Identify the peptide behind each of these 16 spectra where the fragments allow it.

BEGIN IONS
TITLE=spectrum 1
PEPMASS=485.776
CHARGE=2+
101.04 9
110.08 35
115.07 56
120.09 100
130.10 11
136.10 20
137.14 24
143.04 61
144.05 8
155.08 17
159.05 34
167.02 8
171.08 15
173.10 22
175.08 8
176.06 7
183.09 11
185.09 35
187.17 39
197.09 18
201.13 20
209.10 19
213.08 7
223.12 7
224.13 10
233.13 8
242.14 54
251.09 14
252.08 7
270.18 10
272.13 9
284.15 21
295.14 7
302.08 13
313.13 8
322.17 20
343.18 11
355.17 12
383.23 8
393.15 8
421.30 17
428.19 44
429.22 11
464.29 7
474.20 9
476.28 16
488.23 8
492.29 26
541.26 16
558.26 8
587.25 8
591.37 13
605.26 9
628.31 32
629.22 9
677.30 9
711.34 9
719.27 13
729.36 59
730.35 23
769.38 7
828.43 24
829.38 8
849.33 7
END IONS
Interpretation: AAVTSLWSK[Label:13C(6)15N(2)] - 99%
Peak annotations:
m/z 155.08: y1
m/z 428.19: y3
m/z 541.26: y4
m/z 628.31: y5
m/z 729.36: y6
m/z 828.43: y7
m/z 143.04: b2
m/z 343.18: b4
m/z 137.14: y1-H2O
m/z 115.07: a2
m/z 224.13: b3-H2O or y2-H2O
m/z 242.14: y2 or b3
m/z 711.34: b7-H2O or y6-H2O
m/z 159.05: immonium W
m/z 429.22: y3 iso1
m/z 629.22: y5 iso1
m/z 730.35: y6 iso1
m/z 829.38: y7 iso1

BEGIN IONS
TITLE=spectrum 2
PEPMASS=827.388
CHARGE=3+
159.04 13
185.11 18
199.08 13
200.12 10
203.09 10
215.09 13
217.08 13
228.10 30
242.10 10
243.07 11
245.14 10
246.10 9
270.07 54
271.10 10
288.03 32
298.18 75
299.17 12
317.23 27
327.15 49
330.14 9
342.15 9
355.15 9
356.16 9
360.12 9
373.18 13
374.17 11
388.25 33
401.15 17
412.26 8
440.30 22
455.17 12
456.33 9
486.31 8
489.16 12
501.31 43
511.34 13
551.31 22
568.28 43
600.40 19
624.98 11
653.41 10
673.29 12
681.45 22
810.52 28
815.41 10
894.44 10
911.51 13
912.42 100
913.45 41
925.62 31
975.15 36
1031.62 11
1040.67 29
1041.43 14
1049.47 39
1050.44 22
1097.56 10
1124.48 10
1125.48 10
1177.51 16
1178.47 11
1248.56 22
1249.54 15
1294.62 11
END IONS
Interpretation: ASEIMVDDEELAQHPATTEDIR[Label:13C(6)15N(4)] - 99%
Peak annotations:
m/z 185.11: y1
m/z 298.18: y2
m/z 815.41: y7
m/z 912.42: y8
m/z 1049.47: y9
m/z 1177.51: y10
m/z 1248.56: y11
m/z 624.98: y11++
m/z 681.45: y12++
m/z 810.52: y14++
m/z 925.62: y16++
m/z 975.15: y17++
m/z 1040.67: y18++
m/z 159.04: b2
m/z 288.03: b3
m/z 401.15: b4
m/z 894.44: y8-H2O
m/z 270.07: b3-H2O
m/z 373.18: a4 or y6++
m/z 913.45: y8 iso1
m/z 1050.44: y9 iso1
m/z 1178.47: y10 iso1
m/z 1249.54: y11 iso1

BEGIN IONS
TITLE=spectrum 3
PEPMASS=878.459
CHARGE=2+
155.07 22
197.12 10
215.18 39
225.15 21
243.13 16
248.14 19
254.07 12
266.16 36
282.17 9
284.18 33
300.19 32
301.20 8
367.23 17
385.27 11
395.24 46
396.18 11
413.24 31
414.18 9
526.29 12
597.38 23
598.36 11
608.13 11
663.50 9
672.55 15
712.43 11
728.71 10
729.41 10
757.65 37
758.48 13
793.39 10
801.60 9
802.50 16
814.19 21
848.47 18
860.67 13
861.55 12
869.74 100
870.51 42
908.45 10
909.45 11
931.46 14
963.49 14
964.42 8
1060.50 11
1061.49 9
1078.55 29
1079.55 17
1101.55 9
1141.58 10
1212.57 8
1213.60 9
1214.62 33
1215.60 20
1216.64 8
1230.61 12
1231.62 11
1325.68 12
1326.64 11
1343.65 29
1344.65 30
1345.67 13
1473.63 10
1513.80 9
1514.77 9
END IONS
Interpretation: ELGLEK[Label:13C(6)15N(2)]DDK[Label:13C(6)15N(2)]DAIEEK[Label:13C(6)15N(2)] - 99%
Peak annotations:
m/z 155.07: y1
m/z 284.18: y2
m/z 526.29: y4
m/z 597.38: y5
m/z 712.43: y6
m/z 848.47: y7
m/z 963.49: y8
m/z 1078.55: y9
m/z 1214.62: y10
m/z 1343.65: y11
m/z 1513.80: y13
m/z 757.65: y13++
m/z 814.19: y14++
m/z 243.13: b2
m/z 300.19: b3
m/z 793.39: b7
m/z 908.45: b8
m/z 1230.61: b11
m/z 801.60: b14++
m/z 266.16: y2-H2O
m/z 1060.50: y9-H2O
m/z 225.15: b2-H2O
m/z 282.17: b3-H2O
m/z 395.24: b4-H2O
m/z 1141.58: b10-H2O
m/z 1212.57: b11-H2O
m/z 1213.60: b11-NH3
m/z 215.18: a2
m/z 385.27: a4
m/z 413.24: y3 or b4
m/z 663.50: y11-H2O++ or b12-H2O++
m/z 672.55: y11++ or b12++
m/z 1325.68: b12-H2O or y11-H2O
m/z 869.74: p-H2O++
m/z 598.36: y5 iso1
m/z 964.42: y8 iso1
m/z 1079.55: y9 iso1
m/z 1215.60: y10 iso1
m/z 1231.62: b11 iso1
m/z 1514.77: y13 iso1

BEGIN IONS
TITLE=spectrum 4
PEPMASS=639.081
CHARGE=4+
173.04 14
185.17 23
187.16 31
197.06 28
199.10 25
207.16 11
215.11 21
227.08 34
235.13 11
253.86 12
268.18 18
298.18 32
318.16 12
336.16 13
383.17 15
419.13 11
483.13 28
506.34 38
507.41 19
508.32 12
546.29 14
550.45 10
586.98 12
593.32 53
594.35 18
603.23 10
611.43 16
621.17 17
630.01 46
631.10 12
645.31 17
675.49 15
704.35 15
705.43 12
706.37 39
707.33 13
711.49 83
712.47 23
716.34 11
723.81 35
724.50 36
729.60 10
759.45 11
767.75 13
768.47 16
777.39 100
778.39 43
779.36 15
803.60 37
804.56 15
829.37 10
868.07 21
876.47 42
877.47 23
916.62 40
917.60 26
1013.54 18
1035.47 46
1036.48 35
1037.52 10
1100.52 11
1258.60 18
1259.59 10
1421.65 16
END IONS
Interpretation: LTAYTATPEAIYGTSHVAISPSHR[Label:13C(6)15N(4)] - 99%
Peak annotations:
m/z 185.17: y1
m/z 506.34: y4
m/z 253.86: y4++
m/z 593.32: y5
m/z 706.37: y6
m/z 777.39: y7
m/z 876.47: y8
m/z 1013.54: y9
m/z 1100.52: y10
m/z 1258.60: y12
m/z 630.01: y12++
m/z 1421.65: y13
m/z 711.49: y13++
m/z 767.75: y14++
m/z 803.60: y15++
m/z 868.07: y16++
m/z 916.62: y17++
m/z 611.43: y17+++
m/z 645.31: y18+++
m/z 215.11: b2
m/z 197.06: b2-H2O
m/z 268.18: b3-H2O
m/z 603.23: b6-H2O
m/z 704.35: b7-H2O
m/z 187.16: a2
m/z 594.35: y5 iso1
m/z 707.33: y6 iso1
m/z 778.39: y7 iso1
m/z 877.47: y8 iso1
m/z 1259.59: y12 iso1

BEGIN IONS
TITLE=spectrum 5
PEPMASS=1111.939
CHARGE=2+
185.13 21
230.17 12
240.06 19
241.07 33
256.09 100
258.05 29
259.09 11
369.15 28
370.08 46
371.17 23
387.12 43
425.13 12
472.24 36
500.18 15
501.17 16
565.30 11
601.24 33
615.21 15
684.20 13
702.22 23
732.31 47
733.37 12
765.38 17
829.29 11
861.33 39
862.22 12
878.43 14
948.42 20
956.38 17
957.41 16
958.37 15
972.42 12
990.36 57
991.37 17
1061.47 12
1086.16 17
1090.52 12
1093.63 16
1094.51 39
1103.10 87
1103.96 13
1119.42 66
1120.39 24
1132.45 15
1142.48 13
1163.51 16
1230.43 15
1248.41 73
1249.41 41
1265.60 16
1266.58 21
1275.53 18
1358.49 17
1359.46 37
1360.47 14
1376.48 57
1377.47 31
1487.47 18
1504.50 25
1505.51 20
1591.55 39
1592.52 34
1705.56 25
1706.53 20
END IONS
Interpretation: QEEMNSQQEEEEMETDAR[Label:13C(6)15N(4)] - 99%
Peak annotations:
m/z 185.13: y1
m/z 256.09: y2
m/z 371.17: y3
m/z 472.24: y4
m/z 601.24: y5
m/z 732.31: y6
m/z 861.33: y7
m/z 990.36: y8
m/z 1119.42: y9
m/z 1248.41: y10
m/z 1376.48: y11
m/z 1504.50: y12
m/z 1591.55: y13
m/z 1705.56: y14
m/z 258.05: b2
m/z 387.12: b3
m/z 972.42: y8-H2O
m/z 1230.43: y10-H2O
m/z 1358.49: y11-H2O
m/z 1359.46: y11-NH3
m/z 1487.47: y12-NH3
m/z 240.06: b2-H2O
m/z 241.07: b2-NH3
m/z 369.15: b3-H2O
m/z 370.08: b3-NH3
m/z 500.18: b4-H2O
m/z 501.17: b4-NH3
m/z 615.21: b5-NH3
m/z 702.22: b6-NH3
m/z 829.29: b7-H2O
m/z 230.17: a2
m/z 1103.10: p-H2O++
m/z 733.37: y6 iso1
m/z 862.22: y7 iso1
m/z 991.37: y8 iso1
m/z 1120.39: y9 iso1
m/z 1249.41: y10 iso1
m/z 1360.47: y11-NH3 iso1
m/z 1377.47: y11 iso1
m/z 1505.51: y12 iso1
m/z 1592.52: y13 iso1
m/z 1706.53: y14 iso1

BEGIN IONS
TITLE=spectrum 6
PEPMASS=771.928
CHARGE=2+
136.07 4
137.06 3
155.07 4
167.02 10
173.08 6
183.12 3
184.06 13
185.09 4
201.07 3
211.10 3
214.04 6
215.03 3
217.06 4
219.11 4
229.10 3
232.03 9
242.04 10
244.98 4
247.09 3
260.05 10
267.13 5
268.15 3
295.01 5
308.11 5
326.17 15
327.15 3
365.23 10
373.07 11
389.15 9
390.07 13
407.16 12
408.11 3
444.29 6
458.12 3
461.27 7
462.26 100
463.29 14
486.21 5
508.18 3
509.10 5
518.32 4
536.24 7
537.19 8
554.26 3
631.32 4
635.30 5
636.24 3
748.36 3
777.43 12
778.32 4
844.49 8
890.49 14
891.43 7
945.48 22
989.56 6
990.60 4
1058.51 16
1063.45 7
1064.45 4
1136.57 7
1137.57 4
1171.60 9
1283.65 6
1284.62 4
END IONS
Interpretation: QMFFVISLDPPIK[Label:13C(6)15N(2)] - 99%
Peak annotations:
m/z 155.07: y1
m/z 268.15: y2
m/z 365.23: y3
m/z 462.26: y4
m/z 777.43: y7
m/z 890.49: y8
m/z 989.56: y9
m/z 1136.57: y10
m/z 1283.65: y11
m/z 260.05: b2
m/z 407.16: b3
m/z 554.26: b4
m/z 444.29: y4-H2O
m/z 242.04: b2-H2O
m/z 389.15: b3-H2O
m/z 390.07: b3-NH3
m/z 536.24: b4-H2O
m/z 537.19: b4-NH3
m/z 635.30: b5-H2O
m/z 748.36: b6-H2O
m/z 1063.45: b9-H2O
m/z 232.03: a2
m/z 408.11: b3 iso1
m/z 463.29: y4 iso1
m/z 778.32: y7 iso1
m/z 891.43: y8 iso1
m/z 990.60: y9 iso1
m/z 1137.57: y10 iso1
m/z 1284.62: y11 iso1

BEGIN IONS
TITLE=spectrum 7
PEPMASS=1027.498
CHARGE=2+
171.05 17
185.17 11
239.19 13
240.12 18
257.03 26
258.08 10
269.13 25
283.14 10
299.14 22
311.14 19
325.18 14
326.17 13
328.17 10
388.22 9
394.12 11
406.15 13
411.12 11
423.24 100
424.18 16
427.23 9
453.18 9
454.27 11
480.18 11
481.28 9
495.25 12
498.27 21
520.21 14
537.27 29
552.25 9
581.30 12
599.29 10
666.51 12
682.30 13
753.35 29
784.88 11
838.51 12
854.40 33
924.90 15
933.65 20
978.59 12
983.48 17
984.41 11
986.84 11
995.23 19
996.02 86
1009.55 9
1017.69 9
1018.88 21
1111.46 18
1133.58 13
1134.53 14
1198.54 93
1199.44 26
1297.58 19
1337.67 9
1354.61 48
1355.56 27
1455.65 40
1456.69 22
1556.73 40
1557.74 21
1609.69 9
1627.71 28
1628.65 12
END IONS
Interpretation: GIQQATTGVSQETSENPGNK[Label:13C(6)15N(2)] - 99%
Peak annotations:
m/z 269.13: y2
m/z 326.17: y3
m/z 423.24: y4
m/z 537.27: y5
m/z 753.35: y7
m/z 854.40: y8
m/z 983.48: y9
m/z 1111.46: y10
m/z 1198.54: y11
m/z 1297.58: y12
m/z 1354.61: y13
m/z 1455.65: y14
m/z 1556.73: y15
m/z 1627.71: y16
m/z 171.05: b2
m/z 299.14: b3
m/z 427.23: b4
m/z 498.27: b5
m/z 599.29: b6
m/z 406.15: y4-NH3
m/z 520.21: y5-NH3
m/z 480.18: b5-H2O
m/z 581.30: b6-H2O
m/z 682.30: b7-H2O
m/z 838.51: b9-H2O
m/z 424.18: y4 iso1
m/z 984.41: y9 iso1
m/z 1199.44: y11 iso1
m/z 1355.56: y13 iso1
m/z 1456.69: y14 iso1
m/z 1557.74: y15 iso1
m/z 1628.65: y16 iso1

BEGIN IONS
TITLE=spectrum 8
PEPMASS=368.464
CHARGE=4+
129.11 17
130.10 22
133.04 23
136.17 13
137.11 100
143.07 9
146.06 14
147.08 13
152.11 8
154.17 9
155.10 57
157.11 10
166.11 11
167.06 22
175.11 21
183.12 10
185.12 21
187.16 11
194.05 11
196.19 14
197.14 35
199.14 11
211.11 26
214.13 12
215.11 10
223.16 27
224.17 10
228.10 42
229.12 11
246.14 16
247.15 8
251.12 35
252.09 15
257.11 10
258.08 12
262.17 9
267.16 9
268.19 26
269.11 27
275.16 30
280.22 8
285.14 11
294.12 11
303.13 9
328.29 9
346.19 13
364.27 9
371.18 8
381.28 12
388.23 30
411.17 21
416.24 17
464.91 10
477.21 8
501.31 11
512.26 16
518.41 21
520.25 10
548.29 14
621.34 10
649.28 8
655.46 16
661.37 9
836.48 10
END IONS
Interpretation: VQLTTC[Carbamidomethyl]IHHIIK[Label:13C(6)15N(2)] - 99%
Peak annotations:
m/z 155.10: y1
m/z 268.19: y2
m/z 381.28: y3
m/z 518.41: y4
m/z 655.46: y5
m/z 464.91: y7++
m/z 228.10: b2
m/z 477.21: b8++
m/z 137.11: y1-H2O
m/z 251.12: y2-NH3
m/z 501.31: y4-NH3
m/z 211.11: b2-NH3

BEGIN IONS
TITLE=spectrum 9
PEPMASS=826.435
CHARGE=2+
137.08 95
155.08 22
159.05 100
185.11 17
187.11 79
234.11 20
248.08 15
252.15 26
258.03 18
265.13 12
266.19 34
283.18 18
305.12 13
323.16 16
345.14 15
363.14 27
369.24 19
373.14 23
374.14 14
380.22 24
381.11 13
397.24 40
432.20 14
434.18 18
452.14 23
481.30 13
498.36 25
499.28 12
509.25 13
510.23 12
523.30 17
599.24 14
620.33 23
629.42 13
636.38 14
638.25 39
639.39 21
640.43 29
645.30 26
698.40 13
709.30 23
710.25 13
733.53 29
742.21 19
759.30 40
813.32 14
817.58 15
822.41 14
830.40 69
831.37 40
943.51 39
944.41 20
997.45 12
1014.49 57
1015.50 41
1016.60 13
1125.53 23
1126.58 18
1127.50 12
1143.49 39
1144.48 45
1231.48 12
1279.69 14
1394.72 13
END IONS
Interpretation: SVADK[Label:13C(6)15N(2)]EAIANFTNQK[Label:13C(6)15N(2)] - 99%
Peak annotations:
m/z 155.08: y1
m/z 283.18: y2
m/z 397.24: y3
m/z 498.36: y4
m/z 645.30: y5
m/z 759.30: y6
m/z 830.40: y7
m/z 943.51: y8
m/z 1014.49: y9
m/z 1143.49: y10
m/z 1279.69: y11
m/z 640.43: y11++
m/z 1394.72: y12
m/z 733.53: y13++
m/z 187.11: b2
m/z 258.03: b3
m/z 373.14: b4
m/z 509.25: b5
m/z 638.25: b6
m/z 709.30: b7
m/z 822.41: b8
m/z 137.08: y1-H2O
m/z 265.13: y2-H2O
m/z 380.22: y3-NH3
m/z 813.32: y7-NH3
m/z 997.45: y9-NH3
m/z 1125.53: y10-H2O
m/z 620.33: b6-H2O
m/z 159.05: a2
m/z 345.14: a4
m/z 481.30: a5 or y4-NH3
m/z 817.58: p-H2O++
m/z 639.39: b6 iso1
m/z 710.25: b7 iso1
m/z 831.37: y7 iso1
m/z 944.41: y8 iso1
m/z 1015.50: y9 iso1

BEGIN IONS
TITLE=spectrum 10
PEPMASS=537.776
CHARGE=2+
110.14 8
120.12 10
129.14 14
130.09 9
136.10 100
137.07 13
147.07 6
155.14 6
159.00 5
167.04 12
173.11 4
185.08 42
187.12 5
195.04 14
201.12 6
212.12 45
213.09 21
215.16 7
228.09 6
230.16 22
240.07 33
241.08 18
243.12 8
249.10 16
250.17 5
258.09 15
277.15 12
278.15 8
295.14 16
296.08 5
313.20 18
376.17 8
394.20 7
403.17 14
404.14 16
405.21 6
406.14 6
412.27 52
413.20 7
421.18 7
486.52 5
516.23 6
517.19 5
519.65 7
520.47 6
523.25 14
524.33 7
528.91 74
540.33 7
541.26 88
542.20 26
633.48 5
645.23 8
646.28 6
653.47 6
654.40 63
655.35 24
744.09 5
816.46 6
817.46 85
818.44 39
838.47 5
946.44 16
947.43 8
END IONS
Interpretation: QEYLEVQR[Label:13C(6)15N(4)] - 99%
Peak annotations:
m/z 185.08: y1
m/z 313.20: y2
m/z 412.27: y3
m/z 541.26: y4
m/z 654.40: y5
m/z 817.46: y6
m/z 946.44: y7
m/z 258.09: b2
m/z 421.18: b3
m/z 167.04: y1-H2O
m/z 295.14: y2-H2O
m/z 394.20: y3-H2O
m/z 523.25: y4-H2O
m/z 240.07: b2-H2O
m/z 403.17: b3-H2O
m/z 404.14: b3-NH3
m/z 516.23: b4-H2O
m/z 645.23: b5-H2O
m/z 230.16: a2
m/z 528.91: p-H2O++
m/z 136.10: immonium Y
m/z 405.21: b3-NH3 iso1
m/z 413.20: y3 iso1
m/z 542.20: y4 iso1
m/z 655.35: y5 iso1
m/z 818.44: y6 iso1
m/z 947.43: y7 iso1

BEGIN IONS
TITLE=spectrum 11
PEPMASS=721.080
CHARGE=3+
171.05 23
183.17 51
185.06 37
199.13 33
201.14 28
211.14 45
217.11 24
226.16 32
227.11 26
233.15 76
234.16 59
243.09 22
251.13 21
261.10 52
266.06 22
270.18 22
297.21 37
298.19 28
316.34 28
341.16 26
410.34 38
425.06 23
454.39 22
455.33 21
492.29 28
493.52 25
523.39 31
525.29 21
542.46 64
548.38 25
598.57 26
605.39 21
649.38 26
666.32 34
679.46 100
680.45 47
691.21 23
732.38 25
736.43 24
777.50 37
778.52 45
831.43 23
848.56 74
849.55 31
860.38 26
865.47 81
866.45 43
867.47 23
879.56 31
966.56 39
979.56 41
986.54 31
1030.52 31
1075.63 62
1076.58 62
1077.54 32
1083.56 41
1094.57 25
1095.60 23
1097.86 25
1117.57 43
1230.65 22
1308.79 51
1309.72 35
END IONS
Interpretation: K[Label:13C(6)15N(2)]AVQLTQAMDTSTVGVLLAAK[Label:13C(6)15N(2)] - 99%
Peak annotations:
m/z 226.16: y2
m/z 297.21: y3
m/z 410.34: y4
m/z 523.39: y5
m/z 679.46: y7
m/z 778.52: y8
m/z 879.56: y9
m/z 966.56: y10
m/z 548.38: b5
m/z 649.38: b6
m/z 777.50: b7
m/z 848.56: b8
m/z 425.06: b8++
m/z 979.56: b9
m/z 1094.57: b10
m/z 598.57: b11++
m/z 605.39: y6-NH3
m/z 525.29: y11-H2O++
m/z 831.43: b8-NH3
m/z 680.45: y7 iso1
m/z 849.55: b8 iso1

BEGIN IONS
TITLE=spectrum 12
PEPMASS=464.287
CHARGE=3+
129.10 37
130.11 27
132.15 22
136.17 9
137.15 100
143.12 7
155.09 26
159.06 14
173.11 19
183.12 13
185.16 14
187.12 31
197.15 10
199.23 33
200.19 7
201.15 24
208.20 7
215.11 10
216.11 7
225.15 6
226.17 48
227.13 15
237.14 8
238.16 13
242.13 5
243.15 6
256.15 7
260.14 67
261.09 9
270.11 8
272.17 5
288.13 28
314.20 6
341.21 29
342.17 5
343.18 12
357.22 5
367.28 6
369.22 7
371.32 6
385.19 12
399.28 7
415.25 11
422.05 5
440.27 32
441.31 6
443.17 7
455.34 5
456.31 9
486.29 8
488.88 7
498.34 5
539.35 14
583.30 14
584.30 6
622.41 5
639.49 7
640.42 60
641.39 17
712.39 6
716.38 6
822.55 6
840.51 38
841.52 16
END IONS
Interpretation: LLSTK[Label:13C(6)15N(2)]PSSIISTK[Label:13C(6)15N(2)] - 99%
Peak annotations:
m/z 155.09: y1
m/z 256.15: y2
m/z 343.18: y3
m/z 456.31: y4
m/z 840.51: y8
m/z 488.88: y9++
m/z 539.35: y10++
m/z 583.30: y11++
m/z 314.20: b3
m/z 415.25: b4
m/z 822.55: b8
m/z 137.15: y1-H2O
m/z 238.16: y2-H2O
m/z 199.23: a2
m/z 841.52: y8 iso1

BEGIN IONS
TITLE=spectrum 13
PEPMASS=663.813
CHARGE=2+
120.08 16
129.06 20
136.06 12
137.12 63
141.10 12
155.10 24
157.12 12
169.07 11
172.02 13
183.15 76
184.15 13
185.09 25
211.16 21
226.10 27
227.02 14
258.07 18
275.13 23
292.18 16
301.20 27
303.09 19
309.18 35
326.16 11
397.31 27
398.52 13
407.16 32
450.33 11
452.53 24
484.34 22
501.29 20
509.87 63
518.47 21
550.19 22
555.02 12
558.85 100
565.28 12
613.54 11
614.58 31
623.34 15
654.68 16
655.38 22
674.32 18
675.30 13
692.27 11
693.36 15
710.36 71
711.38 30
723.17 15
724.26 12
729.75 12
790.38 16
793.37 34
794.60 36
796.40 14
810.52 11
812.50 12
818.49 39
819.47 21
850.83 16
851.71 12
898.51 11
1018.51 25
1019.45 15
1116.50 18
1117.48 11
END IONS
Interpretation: PIPQT[Phospho]PESAGNK[Label:13C(6)15N(2)] - 98%
Peak annotations:
m/z 155.10: y1
m/z 326.16: y3
m/z 397.31: y4
m/z 484.34: y5
m/z 710.36: y7
m/z 1019.45: y9
m/z 1116.50: y10
m/z 558.85: y10++
m/z 211.16: b2
m/z 137.12: y1-H2O
m/z 309.18: y3-NH3
m/z 693.36: y7-NH3
m/z 793.37: y8-H3PO4
m/z 1018.51: y10-H3PO4
m/z 509.87: y10-H3PO4++
m/z 183.15: a2
m/z 614.58: p-H3PO4++
m/z 654.68: p-H2O++
m/z 711.38: y7 iso1
m/z 1117.48: y10 iso1

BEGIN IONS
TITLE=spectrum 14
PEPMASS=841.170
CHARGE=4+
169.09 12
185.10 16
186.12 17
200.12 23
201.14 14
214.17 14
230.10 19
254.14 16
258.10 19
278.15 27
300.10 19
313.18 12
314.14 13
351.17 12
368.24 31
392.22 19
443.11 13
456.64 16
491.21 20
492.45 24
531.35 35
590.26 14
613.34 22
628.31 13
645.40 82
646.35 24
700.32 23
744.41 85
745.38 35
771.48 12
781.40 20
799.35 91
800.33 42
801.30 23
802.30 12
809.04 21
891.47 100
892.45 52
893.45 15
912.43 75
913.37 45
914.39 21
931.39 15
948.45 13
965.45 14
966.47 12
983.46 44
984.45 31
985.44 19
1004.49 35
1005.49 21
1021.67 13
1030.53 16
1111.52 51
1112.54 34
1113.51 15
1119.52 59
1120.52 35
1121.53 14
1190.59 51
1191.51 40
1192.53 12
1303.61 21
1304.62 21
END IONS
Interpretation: K[Label:13C(6)15N(2)]SEMESVLAQLDNYGQQELADLFVNYNVK[Label:13C(6)15N(2)] - 99%
Peak annotations:
m/z 254.14: y2
m/z 368.24: y3
m/z 531.35: y4
m/z 645.40: y5
m/z 744.41: y6
m/z 891.47: y7
m/z 1004.49: y8
m/z 1119.52: y9
m/z 1190.59: y10
m/z 1303.61: y11
m/z 613.34: b5
m/z 700.32: b6
m/z 799.35: b7
m/z 912.43: b8
m/z 456.64: b8++
m/z 983.46: b9
m/z 492.45: b9++
m/z 1111.52: b10
m/z 809.04: b14++
m/z 628.31: y5-NH3
m/z 781.40: b7-H2O or y13++
m/z 965.45: b17++ or b9-H2O
m/z 646.35: y5 iso1
m/z 745.38: y6 iso1
m/z 800.33: b7 iso1
m/z 892.45: y7 iso1
m/z 913.37: b8 iso1
m/z 984.45: b9 iso1
m/z 1005.49: y8 iso1
m/z 1112.54: b10 iso1
m/z 1120.52: y9 iso1
m/z 1191.51: y10 iso1
m/z 1304.62: y11 iso1

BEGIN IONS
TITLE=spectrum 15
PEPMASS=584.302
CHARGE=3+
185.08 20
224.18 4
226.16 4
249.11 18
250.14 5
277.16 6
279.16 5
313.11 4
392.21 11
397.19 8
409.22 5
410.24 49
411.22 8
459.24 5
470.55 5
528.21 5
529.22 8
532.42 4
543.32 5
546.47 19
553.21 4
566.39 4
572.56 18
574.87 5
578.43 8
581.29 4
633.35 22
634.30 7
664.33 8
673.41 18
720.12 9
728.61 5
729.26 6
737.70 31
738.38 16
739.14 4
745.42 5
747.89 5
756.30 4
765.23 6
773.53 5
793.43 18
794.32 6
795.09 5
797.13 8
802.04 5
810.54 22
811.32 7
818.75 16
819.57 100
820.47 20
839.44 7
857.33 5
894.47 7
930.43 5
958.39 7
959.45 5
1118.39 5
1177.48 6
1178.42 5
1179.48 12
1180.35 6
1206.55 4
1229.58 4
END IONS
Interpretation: IYER[Label:13C(6)15N(4)]PSTTC[Carbamidomethyl]SK[Label:13C(6)15N(2)]PQR[Label:13C(6)15N(4)] - 99%
Peak annotations:
m/z 185.08: y1
m/z 313.11: y2
m/z 410.24: y3
m/z 546.47: y4
m/z 633.35: y5
m/z 793.43: y6
m/z 894.47: y7
m/z 1179.48: y10
m/z 673.41: y11++
m/z 737.70: y12++
m/z 819.57: y13++
m/z 277.16: b2
m/z 756.30: b6
m/z 857.33: b7
m/z 958.39: b8
m/z 1118.39: b9
m/z 720.12: b12++
m/z 392.21: y3-H2O
m/z 664.33: y11-H2O++
m/z 810.54: y13-H2O++
m/z 839.44: b7-H2O
m/z 249.11: a2
m/z 578.43: p-H2O+++
m/z 411.22: y3 iso1
m/z 634.30: y5 iso1
m/z 794.32: y6 iso1
m/z 959.45: b8 iso1
m/z 1180.35: y10 iso1

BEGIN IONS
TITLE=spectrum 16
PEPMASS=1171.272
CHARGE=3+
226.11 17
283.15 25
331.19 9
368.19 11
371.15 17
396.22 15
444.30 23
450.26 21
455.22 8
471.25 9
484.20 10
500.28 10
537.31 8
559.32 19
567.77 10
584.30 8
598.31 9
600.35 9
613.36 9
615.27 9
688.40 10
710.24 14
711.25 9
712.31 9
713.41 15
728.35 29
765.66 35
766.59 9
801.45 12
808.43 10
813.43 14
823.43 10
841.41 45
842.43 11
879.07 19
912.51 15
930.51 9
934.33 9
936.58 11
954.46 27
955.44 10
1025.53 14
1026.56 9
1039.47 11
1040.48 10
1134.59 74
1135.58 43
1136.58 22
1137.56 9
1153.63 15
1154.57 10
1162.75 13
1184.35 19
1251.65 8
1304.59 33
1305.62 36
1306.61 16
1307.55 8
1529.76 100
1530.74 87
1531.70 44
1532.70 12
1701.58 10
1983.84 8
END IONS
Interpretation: not identified

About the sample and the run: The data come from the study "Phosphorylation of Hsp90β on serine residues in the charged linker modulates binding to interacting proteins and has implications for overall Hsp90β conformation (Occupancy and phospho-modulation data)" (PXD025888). The specimen is from Homo sapiens. The data come from Orbitrap Fusion. Low-resolution MS/MS; allow 0.5 m/z on fragment masses.